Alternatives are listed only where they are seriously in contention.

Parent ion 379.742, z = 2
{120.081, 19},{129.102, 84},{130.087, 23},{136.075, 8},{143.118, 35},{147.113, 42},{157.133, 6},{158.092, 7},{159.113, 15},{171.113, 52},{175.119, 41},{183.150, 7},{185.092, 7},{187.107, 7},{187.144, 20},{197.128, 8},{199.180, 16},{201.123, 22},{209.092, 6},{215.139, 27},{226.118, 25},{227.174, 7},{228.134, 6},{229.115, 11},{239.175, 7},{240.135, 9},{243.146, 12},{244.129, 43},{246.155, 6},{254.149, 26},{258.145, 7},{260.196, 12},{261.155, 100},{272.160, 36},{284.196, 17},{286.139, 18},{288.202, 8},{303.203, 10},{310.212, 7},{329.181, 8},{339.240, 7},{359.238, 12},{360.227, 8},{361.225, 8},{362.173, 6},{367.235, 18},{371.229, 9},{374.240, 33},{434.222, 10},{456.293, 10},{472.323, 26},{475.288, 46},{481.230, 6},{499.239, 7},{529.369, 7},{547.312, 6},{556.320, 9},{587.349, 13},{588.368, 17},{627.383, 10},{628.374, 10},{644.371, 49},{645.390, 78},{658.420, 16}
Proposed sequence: LGLTLNK
ID confidence: 99%
Other candidates: none close
Mods: none
Bonds covered: 6 of 6
Precursor neutral mass: 757.469 Da
Ions assigned:
147.113 y1
261.155 y2
374.240 y3
475.288 y4
588.368 y5
645.390 y6
171.113 b2
284.196 b3
129.102 y1-H2O
130.087 y1-NH3
243.146 y2-H2O
244.129 y2-NH3
627.383 y6-H2O
367.235 b4-H2O
143.118 a2
371.229 prec-NH3^2
187.144 int. LT-CO
197.128 int. LT-H2O
215.139 int. LT
228.134 int. LN
254.149 int. GLT-H2O
272.160 int. GLT
329.181 int. TLN

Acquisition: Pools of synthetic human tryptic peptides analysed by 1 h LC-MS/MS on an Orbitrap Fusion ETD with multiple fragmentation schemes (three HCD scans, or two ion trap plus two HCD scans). Sample details: run type: standard. Note that fragmentation was by HCD. Material: synthetic peptides.